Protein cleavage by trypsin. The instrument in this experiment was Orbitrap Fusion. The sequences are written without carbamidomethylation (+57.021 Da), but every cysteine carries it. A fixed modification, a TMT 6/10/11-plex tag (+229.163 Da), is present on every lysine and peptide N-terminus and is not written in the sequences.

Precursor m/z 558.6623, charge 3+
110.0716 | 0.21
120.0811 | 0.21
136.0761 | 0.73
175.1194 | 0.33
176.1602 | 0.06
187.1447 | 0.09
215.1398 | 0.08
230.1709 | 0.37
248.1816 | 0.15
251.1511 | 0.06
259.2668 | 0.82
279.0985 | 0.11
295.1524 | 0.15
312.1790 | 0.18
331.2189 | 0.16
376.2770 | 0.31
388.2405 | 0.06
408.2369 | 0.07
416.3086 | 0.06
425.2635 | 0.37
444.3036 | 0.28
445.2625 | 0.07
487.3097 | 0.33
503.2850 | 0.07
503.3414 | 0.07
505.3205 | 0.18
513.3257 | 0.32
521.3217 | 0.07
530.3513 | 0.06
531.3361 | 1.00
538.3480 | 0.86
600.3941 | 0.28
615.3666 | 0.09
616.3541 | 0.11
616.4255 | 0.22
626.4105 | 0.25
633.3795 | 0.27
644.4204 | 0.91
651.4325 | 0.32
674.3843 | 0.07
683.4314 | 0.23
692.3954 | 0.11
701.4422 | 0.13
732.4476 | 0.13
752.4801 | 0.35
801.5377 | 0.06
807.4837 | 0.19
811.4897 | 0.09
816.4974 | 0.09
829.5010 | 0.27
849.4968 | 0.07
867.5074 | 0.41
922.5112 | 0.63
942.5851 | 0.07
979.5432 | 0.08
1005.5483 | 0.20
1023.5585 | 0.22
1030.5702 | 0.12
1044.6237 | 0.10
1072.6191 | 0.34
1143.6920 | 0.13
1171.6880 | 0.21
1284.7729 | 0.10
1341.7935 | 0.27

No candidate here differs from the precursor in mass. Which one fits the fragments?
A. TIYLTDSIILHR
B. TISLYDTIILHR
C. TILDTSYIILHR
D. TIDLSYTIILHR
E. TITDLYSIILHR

B, that is, TISLYDTIILHR. A count of matched b and y ions gives 8 for A, 15 for B, 8 for C, 10 for D and 8 for E.

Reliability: 0.99
Ions assigned: b3 (531.3361) | b4 (644.4204) | y4 (538.3480) | Y immonium (136.0761) | b6 (922.5112) | y7 (867.5074) | y3 (425.2635) | tag ion (230.1709) | y6 (752.4801) | y1 (175.1194) | y5 (651.4325) | b3-H2O (513.3257) | b2 (444.3036) | b4-H2O (626.4105) | a4 (616.4255) | b7 (1023.5585) | H immonium (110.0716) | b7-H2O (1005.5483) | b5 (807.4837) | y2 (312.1790) | b1 (331.2189) | y2-NH3 (295.1524) | y8 (1030.5702) | YD internal (279.0985) | TI-CO internal (187.1447) | TI internal (215.1398) | y7-H2O (849.4968) | y3-NH3 (408.2369) | a3 (503.3414) | y4-NH3 (521.3217) | LH internal (251.1511) | a2 (416.3086)